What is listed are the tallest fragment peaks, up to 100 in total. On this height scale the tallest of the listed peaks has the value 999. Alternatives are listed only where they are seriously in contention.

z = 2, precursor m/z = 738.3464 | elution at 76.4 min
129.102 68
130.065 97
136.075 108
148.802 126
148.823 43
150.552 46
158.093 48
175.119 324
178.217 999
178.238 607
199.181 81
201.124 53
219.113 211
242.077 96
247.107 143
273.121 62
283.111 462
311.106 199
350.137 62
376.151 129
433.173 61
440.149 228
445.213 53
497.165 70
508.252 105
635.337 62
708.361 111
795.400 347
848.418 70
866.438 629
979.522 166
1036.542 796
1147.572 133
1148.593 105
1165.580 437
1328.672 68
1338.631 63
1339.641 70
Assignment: M[Oxidation]YEGLASTVAFDR
How sure: 99%
Close rivals: none in contention
Mods: oxidation on M1
Calculated mass: 1474.6762 Da
Mass error: +1.4 ppm
Precursor neutral mass: 1474.678 Da
Order taken from the database: M1-Y2, T8-V9, A10-D12
What each peak is: 136.075 is imm(Y); 158.093 is y1-NH3; 175.119 is y1; 201.124 is TV internal; 219.113 is AF internal; 247.107 is b2-CH4SO; 273.121 is y2-NH3; 283.111 is a2; 311.106 is b2; 350.137 is YEG internal; 376.151 is b3-CH4SO; 433.173 is b4-CH4SO; 440.149 is b3; 508.252 is y4; 708.361 is y6; 795.400 is y7; 866.438 is y8; 979.522 is y9; 1036.542 is y10; 1147.572 is y11-H2O; 1165.580 is y11

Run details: Sample: Arabidopsis thaliana. Sample conditions: strain: Col-0; method: IP-MS, 140 min gradient, Orbitrap. Enzyme used for proteolysis: trypsin. Fragmentation mode: HCD.